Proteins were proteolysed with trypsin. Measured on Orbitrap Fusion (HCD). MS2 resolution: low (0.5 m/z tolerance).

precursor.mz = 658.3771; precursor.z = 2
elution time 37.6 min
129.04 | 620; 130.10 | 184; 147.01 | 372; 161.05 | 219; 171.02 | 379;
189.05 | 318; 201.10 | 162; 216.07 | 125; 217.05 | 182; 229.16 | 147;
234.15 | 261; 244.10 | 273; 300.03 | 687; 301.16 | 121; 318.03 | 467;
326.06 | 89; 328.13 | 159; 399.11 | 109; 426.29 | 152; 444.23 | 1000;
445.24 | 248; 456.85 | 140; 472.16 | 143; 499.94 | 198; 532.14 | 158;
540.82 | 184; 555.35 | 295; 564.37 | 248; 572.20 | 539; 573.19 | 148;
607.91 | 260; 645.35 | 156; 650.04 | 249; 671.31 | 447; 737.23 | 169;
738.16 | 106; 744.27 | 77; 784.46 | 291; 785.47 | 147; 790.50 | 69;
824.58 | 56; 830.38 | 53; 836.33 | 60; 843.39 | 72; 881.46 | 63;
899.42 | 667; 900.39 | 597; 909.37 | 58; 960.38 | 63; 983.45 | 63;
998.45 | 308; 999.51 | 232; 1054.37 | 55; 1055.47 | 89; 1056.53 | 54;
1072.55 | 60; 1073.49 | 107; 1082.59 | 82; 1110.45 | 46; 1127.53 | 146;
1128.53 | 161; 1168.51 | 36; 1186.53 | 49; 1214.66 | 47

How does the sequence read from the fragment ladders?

The precursor, m/z 658.3771 with charge state 2+, has neutral mass 1314.740 Da.

y fragments, read from the C-terminus, starting with one water and one proton (19.018):
y1 147.01: +127.99 = K/Q
y2 234.15: +87.14 = S
y4 444.23: +210.08 = a mass that would fit L/I + P
y5 572.20: +127.97 = K/Q
y6 671.31: +99.11 = V
y7 784.46: +113.15 = L/I
y8 899.42: +114.96 = D
y9 998.45: +99.03 = V
y10 1127.53: +129.08 = E
y11 1214.66: +87.13 = S
Difference between MH+ and the last y ion: 101.09 = T

b series, reading in from the N-terminus, initial value a proton (1.007):
b2 189.05: +188.04 = a mass that would fit G + M, or S + T
b3 318.03: +128.98 = E
b5 532.14: +214.11 = a mass that would fit D + V, or L/I + T
b6 645.35: +113.21 = L/I
b7 744.27: +98.92 = V
b? 1082.59: +338.32 = a stretch of undetermined residues
Remaining mass between the last b ion and MH+ - H2O: 215.15 = a mass that would fit K/Q + S, or N + T

These singly charged ions give only part of the sequence: TSEVDLV(K/Q)[gap 210.08]S(K/Q). Leu and Ile weigh the same, so both are written L.

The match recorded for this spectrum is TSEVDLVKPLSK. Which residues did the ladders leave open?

210.08 = PL (calculated 210.137)
Whole peptide: calculated 1314.739 Da, measured 1314.740.

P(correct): 0.99
Peak annotations:
y1 147.01
y2 234.15
y4 444.23
y5 572.20
y6 671.31
y7 784.46
y8 899.42
y9 998.45
y9 2+ 499.94
y10 1127.53
y10 2+ 564.37
y11 1214.66
y11 2+ 607.91
b2 189.05
b3 318.03
b5 532.14
b6 645.35
b7 744.27
b10 1082.59
y1-H2O 129.04
y2-H2O 216.07
y2-NH3 217.05
y8-H2O 881.46
y10-NH3 1110.45
b2-H2O 171.02
b3-H2O 300.03
b4-H2O 399.11
a2 161.05
y5-NH3 or y10-H2O 2+ 555.35
y4 isotope 445.24
y5 isotope 573.19
y7 isotope 785.47
y9 isotope 999.51